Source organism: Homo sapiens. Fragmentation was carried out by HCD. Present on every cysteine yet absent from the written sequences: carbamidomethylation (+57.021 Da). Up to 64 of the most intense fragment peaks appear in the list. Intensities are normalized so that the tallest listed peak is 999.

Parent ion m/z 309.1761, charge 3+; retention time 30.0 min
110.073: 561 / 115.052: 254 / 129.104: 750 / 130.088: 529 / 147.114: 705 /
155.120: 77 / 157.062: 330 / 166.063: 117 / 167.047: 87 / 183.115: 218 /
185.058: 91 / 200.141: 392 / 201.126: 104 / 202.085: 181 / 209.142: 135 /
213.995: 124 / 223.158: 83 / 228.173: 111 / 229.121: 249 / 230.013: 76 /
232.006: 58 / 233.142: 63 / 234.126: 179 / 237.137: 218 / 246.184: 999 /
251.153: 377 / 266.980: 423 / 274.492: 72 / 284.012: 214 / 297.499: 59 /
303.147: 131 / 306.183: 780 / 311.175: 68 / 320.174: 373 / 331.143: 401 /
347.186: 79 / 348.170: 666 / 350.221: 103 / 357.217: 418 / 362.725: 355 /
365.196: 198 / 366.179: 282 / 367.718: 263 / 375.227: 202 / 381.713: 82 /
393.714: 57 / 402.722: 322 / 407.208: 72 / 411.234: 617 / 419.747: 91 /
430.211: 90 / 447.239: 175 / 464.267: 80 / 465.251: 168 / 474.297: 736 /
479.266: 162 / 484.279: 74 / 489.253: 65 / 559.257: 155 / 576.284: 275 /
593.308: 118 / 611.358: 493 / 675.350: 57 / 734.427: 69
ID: SNLHVEVK (prob. 99%)
Modified residues: none
Share of listed intensity explained: 65%
Bond coverage: 7 of 7
Protein match: Butyrophilin subfamily 3 member A2 (BTN3A2, P78410)
Residues: 148-155
Organism: Homo sapiens
Precursor neutral mass: 924.506 Da
Annotation: 110.073 = imm. H | 129.104 = y1-H2O | 130.088 = y1-NH3 | 147.114 = y1 | 185.058 = b2-NH3 | 201.126 = internal VE-CO | 202.085 = b2 | 209.142 = internal HV-CO | 223.158 = internal LH-CO | 228.173 = y2-H2O | 229.121 = internal VE | 237.137 = internal HV | 246.184 = y2 | 251.153 = internal LH | 306.183 = y5 2+ | 348.170 = internal HVE-H2O | 350.221 = internal LHV | 357.217 = y3-H2O | 362.725 = y6 2+ | 365.196 = internal NLH | 366.179 = internal HVE | 375.227 = y3 | 411.234 = y7-NH3 2+ | 419.747 = y7 2+ | 464.267 = internal NLHV | 465.251 = internal HVEV | 474.297 = y4 | 479.266 = internal LHVE | 611.358 = y5